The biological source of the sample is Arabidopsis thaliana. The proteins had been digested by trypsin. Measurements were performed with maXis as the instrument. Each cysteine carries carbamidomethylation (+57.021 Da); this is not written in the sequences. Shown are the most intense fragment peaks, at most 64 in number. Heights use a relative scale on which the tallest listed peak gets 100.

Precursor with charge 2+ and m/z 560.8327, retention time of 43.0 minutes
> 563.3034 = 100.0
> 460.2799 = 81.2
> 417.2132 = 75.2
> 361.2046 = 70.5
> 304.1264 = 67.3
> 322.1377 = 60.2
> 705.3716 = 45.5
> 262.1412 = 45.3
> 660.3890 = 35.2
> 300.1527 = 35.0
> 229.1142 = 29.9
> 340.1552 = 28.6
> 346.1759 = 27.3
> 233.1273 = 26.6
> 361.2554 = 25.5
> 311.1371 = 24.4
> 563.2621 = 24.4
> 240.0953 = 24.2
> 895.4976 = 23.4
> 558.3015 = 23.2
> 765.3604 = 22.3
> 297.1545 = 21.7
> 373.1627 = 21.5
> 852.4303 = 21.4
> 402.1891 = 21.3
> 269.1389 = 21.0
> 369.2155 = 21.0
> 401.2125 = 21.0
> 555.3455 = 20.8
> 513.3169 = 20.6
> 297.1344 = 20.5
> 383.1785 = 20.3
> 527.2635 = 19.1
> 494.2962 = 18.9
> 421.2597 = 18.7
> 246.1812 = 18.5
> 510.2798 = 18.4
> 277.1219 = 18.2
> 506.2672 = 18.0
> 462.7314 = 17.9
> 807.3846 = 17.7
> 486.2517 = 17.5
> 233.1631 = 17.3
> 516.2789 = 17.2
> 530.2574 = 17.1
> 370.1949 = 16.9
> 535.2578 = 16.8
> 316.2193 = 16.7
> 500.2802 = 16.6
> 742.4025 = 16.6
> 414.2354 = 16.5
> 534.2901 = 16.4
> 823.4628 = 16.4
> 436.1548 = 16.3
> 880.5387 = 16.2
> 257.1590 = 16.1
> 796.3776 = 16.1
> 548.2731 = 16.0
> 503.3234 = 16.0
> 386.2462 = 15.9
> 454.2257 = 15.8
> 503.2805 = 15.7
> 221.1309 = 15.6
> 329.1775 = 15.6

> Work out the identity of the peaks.
y2 at 262.1412, y3 at 361.2046, y4 at 460.2799, y6 at 660.3890, y7 at 823.4628, y5-H2O at 555.3455

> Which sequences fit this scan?
LIAYSIVVDK
Assignment confidence: confident, 99%
Other possibilities: nothing close

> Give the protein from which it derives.
Vacuolar protein-sorting-associated protein 11 homolog (VPS11, Q9SJ40), residues 294 to 303; the same sequence is also encoded elsewhere (other genes: 2).

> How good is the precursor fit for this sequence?
Calculated m/z 560.8343 implies an error of -2.8 ppm.

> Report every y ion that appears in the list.
y2, y3, y4, y6 and y7.

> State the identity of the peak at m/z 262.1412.
Peak at m/z 262.1412, assigned y2: the last 2 residues (DK), charge 1+.